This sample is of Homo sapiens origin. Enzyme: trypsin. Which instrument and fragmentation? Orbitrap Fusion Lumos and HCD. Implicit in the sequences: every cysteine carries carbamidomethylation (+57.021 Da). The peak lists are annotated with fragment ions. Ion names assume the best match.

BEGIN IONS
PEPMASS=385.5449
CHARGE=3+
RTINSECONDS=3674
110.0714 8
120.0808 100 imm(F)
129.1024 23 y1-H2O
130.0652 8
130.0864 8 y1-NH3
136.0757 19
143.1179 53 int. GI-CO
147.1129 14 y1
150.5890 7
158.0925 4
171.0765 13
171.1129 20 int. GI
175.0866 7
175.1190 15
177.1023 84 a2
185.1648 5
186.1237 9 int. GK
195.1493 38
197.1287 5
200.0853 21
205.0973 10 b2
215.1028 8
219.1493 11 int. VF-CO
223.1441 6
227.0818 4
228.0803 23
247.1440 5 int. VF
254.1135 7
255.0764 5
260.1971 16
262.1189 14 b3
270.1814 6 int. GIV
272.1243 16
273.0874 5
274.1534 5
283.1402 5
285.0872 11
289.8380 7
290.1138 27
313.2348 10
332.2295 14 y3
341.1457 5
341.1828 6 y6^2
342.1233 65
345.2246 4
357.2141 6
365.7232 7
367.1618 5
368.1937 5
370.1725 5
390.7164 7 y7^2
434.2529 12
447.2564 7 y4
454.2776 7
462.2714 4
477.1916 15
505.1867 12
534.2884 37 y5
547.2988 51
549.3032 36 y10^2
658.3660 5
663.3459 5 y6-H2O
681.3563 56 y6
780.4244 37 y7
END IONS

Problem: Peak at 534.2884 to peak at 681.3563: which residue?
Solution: The step is 147.0679; phenylalanine (F) has residue mass 147.0684 and matches it.

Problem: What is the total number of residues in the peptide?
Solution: 11 residues long.

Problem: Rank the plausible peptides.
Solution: GFGIVFSN(deam)GKK (99%)

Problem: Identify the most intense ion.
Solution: You are looking at imm(F) at m/z 120.0808, which corresponds to the immonium ion of phenylalanine.

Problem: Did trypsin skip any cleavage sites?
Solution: Cleavage was missed after K10, for a total of 1.

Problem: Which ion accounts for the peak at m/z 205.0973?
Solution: m/z 205.0973: b2, the first 2 residues (GF), charge 1+.